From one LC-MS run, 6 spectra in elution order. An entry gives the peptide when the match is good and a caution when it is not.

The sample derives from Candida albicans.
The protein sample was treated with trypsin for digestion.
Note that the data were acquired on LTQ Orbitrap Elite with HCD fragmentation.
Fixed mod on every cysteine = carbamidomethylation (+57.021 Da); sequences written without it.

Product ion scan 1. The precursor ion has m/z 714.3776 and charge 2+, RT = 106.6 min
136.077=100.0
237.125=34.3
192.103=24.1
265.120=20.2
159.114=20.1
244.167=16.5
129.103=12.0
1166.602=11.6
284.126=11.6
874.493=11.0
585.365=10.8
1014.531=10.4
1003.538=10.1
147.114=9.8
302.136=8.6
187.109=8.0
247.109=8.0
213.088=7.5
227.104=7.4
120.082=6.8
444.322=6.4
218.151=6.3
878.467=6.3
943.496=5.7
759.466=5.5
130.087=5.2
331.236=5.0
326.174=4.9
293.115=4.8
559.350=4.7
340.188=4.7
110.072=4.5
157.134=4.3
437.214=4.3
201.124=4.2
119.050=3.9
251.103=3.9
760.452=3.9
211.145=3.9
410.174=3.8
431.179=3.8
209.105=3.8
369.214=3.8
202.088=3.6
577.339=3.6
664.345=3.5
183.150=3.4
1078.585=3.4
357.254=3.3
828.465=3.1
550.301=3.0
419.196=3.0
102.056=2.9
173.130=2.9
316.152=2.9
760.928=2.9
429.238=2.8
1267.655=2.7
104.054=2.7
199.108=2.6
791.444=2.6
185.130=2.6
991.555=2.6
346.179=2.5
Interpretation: SVYSLSVDGYLPK
Est. probability: 99%
Peaks accounted for:
136.077=100.0 = imm Y
237.125=34.3 = ?
192.103=24.1 = ?
265.120=20.2 = ?
159.114=20.1 = a2
244.167=16.5 = y2
129.103=12.0 = y1-H2O
1166.602=11.6 = ?
284.126=11.6 = int. SVD-H2O
874.493=11.0 = ?
585.365=10.8 = ?
1014.531=10.4 = ?
1003.538=10.1 = ?
147.114=9.8 = y1
302.136=8.6 = int. SVD
187.109=8.0 = b2
247.109=8.0 = ?
213.088=7.5 = ?
227.104=7.4 = ?
120.082=6.8 = ?
444.322=6.4 = ?
218.151=6.3 = ?
878.467=6.3 = y8
943.496=5.7 = ?
759.466=5.5 = ?
130.087=5.2 = y1-NH3
331.236=5.0 = ?
326.174=4.9 = ?
293.115=4.8 = ?
559.350=4.7 = ?
340.188=4.7 = ?
110.072=4.5 = ?
157.134=4.3 = ?
437.214=4.3 = ?
201.124=4.2 = ?
119.050=3.9 = ?
251.103=3.9 = ?
760.452=3.9 = ?
211.145=3.9 = ?
410.174=3.8 = ?
431.179=3.8 = ?
209.105=3.8 = ?
369.214=3.8 = ?
202.088=3.6 = ?
577.339=3.6 = y5
664.345=3.5 = ?
183.150=3.4 = ?
1078.585=3.4 = y10
357.254=3.3 = y3
828.465=3.1 = ?
550.301=3.0 = ?
419.196=3.0 = b4-H2O
102.056=2.9 = ?
173.130=2.9 = ?
316.152=2.9 = ?
760.928=2.9 = ?
429.238=2.8 = ?
1267.655=2.7 = ?
104.054=2.7 = ?
199.108=2.6 = ?
791.444=2.6 = ?
185.130=2.6 = ?
991.555=2.6 = y9
346.179=2.5 = ?

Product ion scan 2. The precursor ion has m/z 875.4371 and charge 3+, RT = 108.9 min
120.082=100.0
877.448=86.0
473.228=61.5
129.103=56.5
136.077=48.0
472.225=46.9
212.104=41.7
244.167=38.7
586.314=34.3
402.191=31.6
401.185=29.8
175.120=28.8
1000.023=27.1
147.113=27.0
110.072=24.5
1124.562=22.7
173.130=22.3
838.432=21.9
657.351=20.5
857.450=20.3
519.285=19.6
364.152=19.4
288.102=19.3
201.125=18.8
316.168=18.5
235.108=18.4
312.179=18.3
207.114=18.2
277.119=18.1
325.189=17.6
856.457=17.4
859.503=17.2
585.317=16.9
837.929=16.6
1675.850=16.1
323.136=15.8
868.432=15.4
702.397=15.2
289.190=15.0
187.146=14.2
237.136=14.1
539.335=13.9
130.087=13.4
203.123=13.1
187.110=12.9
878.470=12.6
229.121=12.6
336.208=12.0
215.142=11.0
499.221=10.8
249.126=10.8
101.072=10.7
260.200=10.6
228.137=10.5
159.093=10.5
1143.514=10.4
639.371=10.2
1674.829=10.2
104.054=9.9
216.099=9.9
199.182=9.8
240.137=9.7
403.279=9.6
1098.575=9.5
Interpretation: VSFEYPNLPNQDEYTNLVEKPK
Est. probability: 60%
Peaks accounted for:
120.082=100.0 = imm F
877.448=86.0 = ?
473.228=61.5 = ?
129.103=56.5 = y1-H2O
136.077=48.0 = imm Y
472.225=46.9 = ?
212.104=41.7 = ?
244.167=38.7 = y2
586.314=34.3 = ?
402.191=31.6 = ?
401.185=29.8 = ?
175.120=28.8 = ?
1000.023=27.1 = y17++
147.113=27.0 = y1
110.072=24.5 = ?
1124.562=22.7 = ?
173.130=22.3 = ?
838.432=21.9 = y14++ isotope
657.351=20.5 = ?
857.450=20.3 = ?
519.285=19.6 = ?
364.152=19.4 = int. SFE
288.102=19.3 = ?
201.125=18.8 = ?
316.168=18.5 = b3-H2O
235.108=18.4 = ?
312.179=18.3 = ?
207.114=18.2 = ?
277.119=18.1 = ?
325.189=17.6 = int. PNL
856.457=17.4 = ?
859.503=17.2 = ?
585.317=16.9 = ?
837.929=16.6 = y14++
1675.850=16.1 = ?
323.136=15.8 = ?
868.432=15.4 = ?
702.397=15.2 = ?
289.190=15.0 = ?
187.146=14.2 = ?
237.136=14.1 = ?
539.335=13.9 = ?
130.087=13.4 = y1-NH3
203.123=13.1 = ?
187.110=12.9 = b2
878.470=12.6 = ?
229.121=12.6 = ?
336.208=12.0 = ?
215.142=11.0 = ?
499.221=10.8 = ?
249.126=10.8 = ?
101.072=10.7 = imm Q
260.200=10.6 = ?
228.137=10.5 = ?
159.093=10.5 = ?
1143.514=10.4 = ?
639.371=10.2 = ?
1674.829=10.2 = y14
104.054=9.9 = ?
216.099=9.9 = ?
199.182=9.8 = ?
240.137=9.7 = ?
403.279=9.6 = ?
1098.575=9.5 = ?

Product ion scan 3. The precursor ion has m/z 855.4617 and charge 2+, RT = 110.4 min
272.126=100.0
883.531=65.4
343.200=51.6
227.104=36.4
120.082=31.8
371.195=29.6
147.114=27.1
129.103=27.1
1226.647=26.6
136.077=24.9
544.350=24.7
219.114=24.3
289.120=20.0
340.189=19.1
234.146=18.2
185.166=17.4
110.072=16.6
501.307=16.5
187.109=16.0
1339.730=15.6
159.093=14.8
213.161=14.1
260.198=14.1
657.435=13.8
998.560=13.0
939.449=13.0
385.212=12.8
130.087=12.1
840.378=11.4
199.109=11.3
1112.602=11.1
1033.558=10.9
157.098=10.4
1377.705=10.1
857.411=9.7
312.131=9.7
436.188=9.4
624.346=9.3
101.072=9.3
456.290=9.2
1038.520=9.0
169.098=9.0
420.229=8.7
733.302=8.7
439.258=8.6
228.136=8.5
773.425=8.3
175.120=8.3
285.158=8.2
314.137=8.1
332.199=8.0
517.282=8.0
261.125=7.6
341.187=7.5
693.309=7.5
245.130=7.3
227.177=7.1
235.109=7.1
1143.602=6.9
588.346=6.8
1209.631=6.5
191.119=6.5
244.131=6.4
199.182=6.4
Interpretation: VGDVINNDPEIGNLLK
Est. probability: 99%
Peaks accounted for:
272.126=100.0 = b3
883.531=65.4 = y8
343.200=51.6 = a4
227.104=36.4 = ?
120.082=31.8 = ?
371.195=29.6 = b4
147.114=27.1 = y1
129.103=27.1 = a2
1226.647=26.6 = y11
136.077=24.9 = ?
544.350=24.7 = y5
219.114=24.3 = ?
289.120=20.0 = ?
340.189=19.1 = int. PEI
234.146=18.2 = ?
185.166=17.4 = ?
110.072=16.6 = ?
501.307=16.5 = ?
187.109=16.0 = ?
1339.730=15.6 = y12
159.093=14.8 = ?
213.161=14.1 = ?
260.198=14.1 = y2
657.435=13.8 = y6
998.560=13.0 = y9
939.449=13.0 = ?
385.212=12.8 = int. GDVI
130.087=12.1 = y1-NH3
840.378=11.4 = ?
199.109=11.3 = ?
1112.602=11.1 = y10
1033.558=10.9 = ?
157.098=10.4 = b2
1377.705=10.1 = ?
857.411=9.7 = ?
312.131=9.7 = ?
436.188=9.4 = ?
624.346=9.3 = ?
101.072=9.3 = ?
456.290=9.2 = ?
1038.520=9.0 = ?
169.098=9.0 = ?
420.229=8.7 = ?
733.302=8.7 = ?
439.258=8.6 = ?
228.136=8.5 = ?
773.425=8.3 = ?
175.120=8.3 = ?
285.158=8.2 = int. IGN
314.137=8.1 = ?
332.199=8.0 = ?
517.282=8.0 = ?
261.125=7.6 = ?
341.187=7.5 = ?
693.309=7.5 = ?
245.130=7.3 = ?
227.177=7.1 = ?
235.109=7.1 = ?
1143.602=6.9 = ?
588.346=6.8 = ?
1209.631=6.5 = ?
191.119=6.5 = ?
244.131=6.4 = a3
199.182=6.4 = ?

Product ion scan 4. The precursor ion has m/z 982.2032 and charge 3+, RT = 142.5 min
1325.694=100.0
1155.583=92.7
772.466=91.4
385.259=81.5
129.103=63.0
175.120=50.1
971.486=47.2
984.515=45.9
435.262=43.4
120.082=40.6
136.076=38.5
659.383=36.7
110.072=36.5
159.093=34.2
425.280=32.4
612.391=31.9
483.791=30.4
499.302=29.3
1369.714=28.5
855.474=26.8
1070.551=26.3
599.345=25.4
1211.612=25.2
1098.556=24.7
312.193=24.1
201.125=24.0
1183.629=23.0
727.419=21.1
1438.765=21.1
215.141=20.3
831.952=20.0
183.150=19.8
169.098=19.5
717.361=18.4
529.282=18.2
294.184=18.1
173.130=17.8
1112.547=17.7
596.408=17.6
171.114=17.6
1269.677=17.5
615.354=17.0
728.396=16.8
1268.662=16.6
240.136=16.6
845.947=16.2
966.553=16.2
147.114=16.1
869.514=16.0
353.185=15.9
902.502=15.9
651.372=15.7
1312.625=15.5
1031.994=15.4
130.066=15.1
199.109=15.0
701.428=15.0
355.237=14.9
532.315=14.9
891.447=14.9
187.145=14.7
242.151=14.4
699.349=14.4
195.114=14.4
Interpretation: IPTLLYAPPPPSASTIGLGNEQDLNPLR
Est. probability: 99%
Peaks accounted for:
1325.694=100.0 = y12
1155.583=92.7 = y10
772.466=91.4 = b7
385.259=81.5 = y3
129.103=63.0 = ?
175.120=50.1 = y1
971.486=47.2 = ?
984.515=45.9 = y8
435.262=43.4 = ?
120.082=40.6 = ?
136.076=38.5 = imm Y
659.383=36.7 = int. PTLLYA
110.072=36.5 = ?
159.093=34.2 = ?
425.280=32.4 = b4
612.391=31.9 = y5
483.791=30.4 = ?
499.302=29.3 = y4
1369.714=28.5 = ?
855.474=26.8 = y7
1070.551=26.3 = ?
599.345=25.4 = ?
1211.612=25.2 = ?
1098.556=24.7 = y9
312.193=24.1 = b3
201.125=24.0 = ?
1183.629=23.0 = ?
727.419=21.1 = y6
1438.765=21.1 = y13
215.141=20.3 = int. TL
831.952=20.0 = ?
183.150=19.8 = a2
169.098=19.5 = int. AP
717.361=18.4 = ?
529.282=18.2 = ?
294.184=18.1 = b3-H2O
173.130=17.8 = ?
1112.547=17.7 = ?
596.408=17.6 = ?
171.114=17.6 = int. IG
1269.677=17.5 = ?
615.354=17.0 = ?
728.396=16.8 = ?
1268.662=16.6 = y11
240.136=16.6 = ?
845.947=16.2 = ?
966.553=16.2 = ?
147.114=16.1 = ?
869.514=16.0 = b8
353.185=15.9 = int. PPSA
902.502=15.9 = ?
651.372=15.7 = ?
1312.625=15.5 = ?
1031.994=15.4 = ?
130.066=15.1 = ?
199.109=15.0 = int. PT
701.428=15.0 = b6
355.237=14.9 = ?
532.315=14.9 = ?
891.447=14.9 = ?
187.145=14.7 = int. TL-CO
242.151=14.4 = ?
699.349=14.4 = ?
195.114=14.4 = int. PP

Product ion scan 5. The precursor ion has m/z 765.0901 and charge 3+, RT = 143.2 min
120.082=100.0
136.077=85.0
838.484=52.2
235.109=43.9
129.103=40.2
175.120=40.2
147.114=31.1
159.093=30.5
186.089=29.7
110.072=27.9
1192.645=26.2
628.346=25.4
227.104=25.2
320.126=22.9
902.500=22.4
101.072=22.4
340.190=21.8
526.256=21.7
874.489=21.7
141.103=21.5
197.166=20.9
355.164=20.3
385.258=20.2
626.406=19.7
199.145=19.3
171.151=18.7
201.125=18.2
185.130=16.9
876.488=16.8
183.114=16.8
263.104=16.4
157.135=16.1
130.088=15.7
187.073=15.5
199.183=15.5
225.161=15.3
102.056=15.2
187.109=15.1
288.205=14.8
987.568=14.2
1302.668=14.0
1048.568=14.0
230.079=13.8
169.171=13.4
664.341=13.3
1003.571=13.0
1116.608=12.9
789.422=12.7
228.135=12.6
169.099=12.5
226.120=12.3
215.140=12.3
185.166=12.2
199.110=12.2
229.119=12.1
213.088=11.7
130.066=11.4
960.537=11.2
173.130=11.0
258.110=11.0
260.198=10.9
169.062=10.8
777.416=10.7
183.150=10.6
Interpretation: VVVTELALEFPEQPDLQPIR
Est. probability: 90%
Peaks accounted for:
120.082=100.0 = imm F
136.077=85.0 = ?
838.484=52.2 = y7
235.109=43.9 = ?
129.103=40.2 = ?
175.120=40.2 = y1
147.114=31.1 = ?
159.093=30.5 = ?
186.089=29.7 = ?
110.072=27.9 = ?
1192.645=26.2 = y10
628.346=25.4 = ?
227.104=25.2 = ?
320.126=22.9 = ?
902.500=22.4 = ?
101.072=22.4 = imm Q
340.190=21.8 = ?
526.256=21.7 = ?
874.489=21.7 = ?
141.103=21.5 = ?
197.166=20.9 = ?
355.164=20.3 = int. PEQ
385.258=20.2 = y3
626.406=19.7 = y5
199.145=19.3 = b2
171.151=18.7 = a2
201.125=18.2 = ?
185.130=16.9 = ?
876.488=16.8 = ?
183.114=16.8 = ?
263.104=16.4 = ?
157.135=16.1 = ?
130.088=15.7 = ?
187.073=15.5 = ?
199.183=15.5 = ?
225.161=15.3 = ?
102.056=15.2 = imm E
187.109=15.1 = ?
288.205=14.8 = y2
987.568=14.2 = ?
1302.668=14.0 = ?
1048.568=14.0 = ?
230.079=13.8 = ?
169.171=13.4 = ?
664.341=13.3 = ?
1003.571=13.0 = ?
1116.608=12.9 = ?
789.422=12.7 = ?
228.135=12.6 = ?
169.099=12.5 = ?
226.120=12.3 = ?
215.140=12.3 = ?
185.166=12.2 = ?
199.110=12.2 = ?
229.119=12.1 = ?
213.088=11.7 = ?
130.066=11.4 = ?
960.537=11.2 = ?
173.130=11.0 = ?
258.110=11.0 = ?
260.198=10.9 = ?
169.062=10.8 = ?
777.416=10.7 = ?
183.150=10.6 = ?

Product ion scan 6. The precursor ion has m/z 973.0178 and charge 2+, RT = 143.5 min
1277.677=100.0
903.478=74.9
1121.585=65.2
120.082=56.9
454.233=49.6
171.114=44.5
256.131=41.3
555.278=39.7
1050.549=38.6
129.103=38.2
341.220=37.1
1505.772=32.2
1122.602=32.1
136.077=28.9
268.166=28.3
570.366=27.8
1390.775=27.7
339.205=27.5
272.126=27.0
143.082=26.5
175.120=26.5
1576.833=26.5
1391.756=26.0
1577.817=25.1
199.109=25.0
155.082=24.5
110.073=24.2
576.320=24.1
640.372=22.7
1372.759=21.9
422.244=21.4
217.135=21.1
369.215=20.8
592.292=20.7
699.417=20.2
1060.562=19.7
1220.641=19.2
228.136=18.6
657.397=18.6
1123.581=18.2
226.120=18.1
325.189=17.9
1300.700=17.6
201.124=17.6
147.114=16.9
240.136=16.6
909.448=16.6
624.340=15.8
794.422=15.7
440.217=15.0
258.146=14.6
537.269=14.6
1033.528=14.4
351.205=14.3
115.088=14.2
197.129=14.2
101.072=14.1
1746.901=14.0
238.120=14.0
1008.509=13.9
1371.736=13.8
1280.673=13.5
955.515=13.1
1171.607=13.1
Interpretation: TPGLADIGVAFPTIGSICR
Est. probability: 99%
Peaks accounted for:
1277.677=100.0 = y12
903.478=74.9 = y8
1121.585=65.2 = y10
120.082=56.9 = imm F
454.233=49.6 = int. PGLAD
171.114=44.5 = a2
256.131=41.3 = b3
555.278=39.7 = b6
1050.549=38.6 = y9
129.103=38.2 = ?
341.220=37.1 = a4
1505.772=32.2 = y14
1122.602=32.1 = ?
136.077=28.9 = ?
268.166=28.3 = int. PGL
570.366=27.8 = ?
1390.775=27.7 = y13
339.205=27.5 = int. PGLA
272.126=27.0 = ?
143.082=26.5 = ?
175.120=26.5 = y1
1576.833=26.5 = y15
1391.756=26.0 = ?
1577.817=25.1 = ?
199.109=25.0 = b2
155.082=24.5 = int. PG
110.073=24.2 = ?
576.320=24.1 = ?
640.372=22.7 = ?
1372.759=21.9 = y13-H2O
422.244=21.4 = b5-H2O
217.135=21.1 = ?
369.215=20.8 = b4
592.292=20.7 = y5
699.417=20.2 = ?
1060.562=19.7 = ?
1220.641=19.2 = y11
228.136=18.6 = a3
657.397=18.6 = ?
1123.581=18.2 = ?
226.120=18.1 = ?
325.189=17.9 = ?
1300.700=17.6 = ?
201.124=17.6 = int. SI
147.114=16.9 = ?
240.136=16.6 = int. IGS-H2O
909.448=16.6 = ?
624.340=15.8 = ?
794.422=15.7 = ?
440.217=15.0 = ?
258.146=14.6 = int. IGS
537.269=14.6 = b6-H2O
1033.528=14.4 = y9-NH3
351.205=14.3 = b4-H2O
115.088=14.2 = ?
197.129=14.2 = ?
101.072=14.1 = ?
1746.901=14.0 = ?
238.120=14.0 = b3-H2O
1008.509=13.9 = ?
1371.736=13.8 = ?
1280.673=13.5 = ?
955.515=13.1 = ?
1171.607=13.1 = ?